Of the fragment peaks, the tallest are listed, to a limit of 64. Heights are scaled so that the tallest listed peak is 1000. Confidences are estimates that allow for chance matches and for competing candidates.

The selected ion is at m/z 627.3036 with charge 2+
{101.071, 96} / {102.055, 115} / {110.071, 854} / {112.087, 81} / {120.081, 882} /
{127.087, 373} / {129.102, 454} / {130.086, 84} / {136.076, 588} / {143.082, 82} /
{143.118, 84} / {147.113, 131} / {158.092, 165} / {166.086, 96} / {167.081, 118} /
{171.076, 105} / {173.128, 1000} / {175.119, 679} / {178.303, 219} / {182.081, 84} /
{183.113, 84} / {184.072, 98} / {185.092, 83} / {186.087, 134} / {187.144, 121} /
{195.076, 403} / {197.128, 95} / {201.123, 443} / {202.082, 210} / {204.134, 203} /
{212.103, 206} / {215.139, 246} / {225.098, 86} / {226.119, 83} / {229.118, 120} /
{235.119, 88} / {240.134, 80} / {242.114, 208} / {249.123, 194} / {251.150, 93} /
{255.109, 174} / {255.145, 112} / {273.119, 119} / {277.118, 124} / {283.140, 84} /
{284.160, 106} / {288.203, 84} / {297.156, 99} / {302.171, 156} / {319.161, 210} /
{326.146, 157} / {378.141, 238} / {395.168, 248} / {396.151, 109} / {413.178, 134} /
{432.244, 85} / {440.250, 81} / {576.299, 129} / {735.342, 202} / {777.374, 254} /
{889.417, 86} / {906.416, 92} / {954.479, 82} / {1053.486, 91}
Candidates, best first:
- SLFESNGSIDGK [confident, 99%]
Molecular formula: C53H84N14O21 | Calculated mass: 1252.5935 Da | Mass error: -0.7 ppm | Intensity explained: 33% | Bond coverage: 8 of 11 | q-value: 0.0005 | Source protein: EF-hand domain-containing protein (O3P69_014047, A0AAW0SU72) | Position in protein: 199-210 | Organism: Scylla paramamosain | Residues the ladder does not order: S1-L2, S5-N6, G7-S8
Marked peaks:
imm(E) 102.055
imm(F) 120.081
y(1)-18 129.102
y(1)-17 130.086
y(1) 147.113
a(2) 173.128
b(2)-18 183.113
b(2) 201.123
y(2) 204.134
y(3) 319.161
y(4) 432.244
y(6) 576.299
y(8) 777.374
y(9) 906.416
y(10) 1053.486

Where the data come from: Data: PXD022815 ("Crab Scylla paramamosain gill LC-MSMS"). The biological source of the sample is Scylla paramamosain. enzyme=trypsin. The measurements used Orbitrap Fusion Lumos as the mass spectrometer and HCD for fragmentation.